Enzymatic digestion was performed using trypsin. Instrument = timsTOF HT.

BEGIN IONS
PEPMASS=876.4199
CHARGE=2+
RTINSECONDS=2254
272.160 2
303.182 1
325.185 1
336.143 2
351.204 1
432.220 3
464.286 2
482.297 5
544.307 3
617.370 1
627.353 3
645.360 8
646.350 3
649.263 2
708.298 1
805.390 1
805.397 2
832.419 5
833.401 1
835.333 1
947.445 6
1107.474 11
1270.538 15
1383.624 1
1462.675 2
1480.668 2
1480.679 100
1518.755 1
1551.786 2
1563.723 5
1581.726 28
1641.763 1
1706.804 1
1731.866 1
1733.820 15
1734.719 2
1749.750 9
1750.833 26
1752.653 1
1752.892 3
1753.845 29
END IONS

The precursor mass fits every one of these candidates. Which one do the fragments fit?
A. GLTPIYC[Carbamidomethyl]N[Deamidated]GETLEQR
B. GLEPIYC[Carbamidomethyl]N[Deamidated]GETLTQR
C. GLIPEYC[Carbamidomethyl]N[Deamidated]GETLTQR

A.

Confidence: near certain, 98%
Fragment ions: 1480.679: y12; 1581.726: y13; 1270.538: y10; 1107.474: y9; 645.360: b6; 947.445: y8; 832.419: y7; 482.297: b5; 1563.723: y13-H2O; 432.220: y3; 646.350: y5; 627.353: b6-H2O; 1462.675: y12-H2O; 649.263: int(PIYC[Carbamidomethyl]N[Deamidated]); 272.160: b3; 464.286: b5-H2O; 805.390: b7; 617.370: a6; 303.182: y2; 1383.624: y11; 351.204: b4-H2O